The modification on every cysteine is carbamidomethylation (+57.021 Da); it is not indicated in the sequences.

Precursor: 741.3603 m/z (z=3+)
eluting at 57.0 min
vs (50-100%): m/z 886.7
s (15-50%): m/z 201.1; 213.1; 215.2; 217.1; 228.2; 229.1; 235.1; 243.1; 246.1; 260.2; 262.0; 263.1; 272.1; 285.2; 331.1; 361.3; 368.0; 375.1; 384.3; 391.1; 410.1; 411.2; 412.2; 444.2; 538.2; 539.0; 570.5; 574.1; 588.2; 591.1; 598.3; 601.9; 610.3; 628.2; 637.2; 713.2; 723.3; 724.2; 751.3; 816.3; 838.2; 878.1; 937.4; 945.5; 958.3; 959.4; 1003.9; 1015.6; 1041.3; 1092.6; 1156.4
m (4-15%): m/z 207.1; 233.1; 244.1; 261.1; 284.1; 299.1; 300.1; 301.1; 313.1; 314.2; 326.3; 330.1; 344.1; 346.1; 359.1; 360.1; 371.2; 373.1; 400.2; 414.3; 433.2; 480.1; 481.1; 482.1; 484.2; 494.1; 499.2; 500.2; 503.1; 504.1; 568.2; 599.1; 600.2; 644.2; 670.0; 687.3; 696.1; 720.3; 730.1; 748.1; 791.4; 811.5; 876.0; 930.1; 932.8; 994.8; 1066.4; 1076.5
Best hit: NLGVDVELDNSEWNVYIDK
Confidence: 80%
Other candidates: DLGVNVELDNSEWNVYIDK, 20%
Different peptides fit this precursor.
Neutral mass: 2221.059 Da
Marked peaks for the first candidate: 538.2 y4 | 262.0 y2 | 228.2 b2 | 937.4 y7 | 1156.4 b11 | 285.2 b3 | 751.3 y6 | 375.1 y3 | 539.0 y4 iso1 | 637.2 y5 | 598.3 b6 | 384.3 b4 | 499.2 b5 | 1066.4 y8

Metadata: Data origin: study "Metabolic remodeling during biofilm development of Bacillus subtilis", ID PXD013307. Sample from Bacillus subtilis subsp. subtilis NCIB 3610 = ATCC 6051 = DSM 10. Sample details: strain: NCIB 3610; material: pellicle biofilm cells; time: 28 h. Proteins were cut into peptides with trypsin. These are HCD spectra. MS2 resolution: low (0.5 m/z tolerance).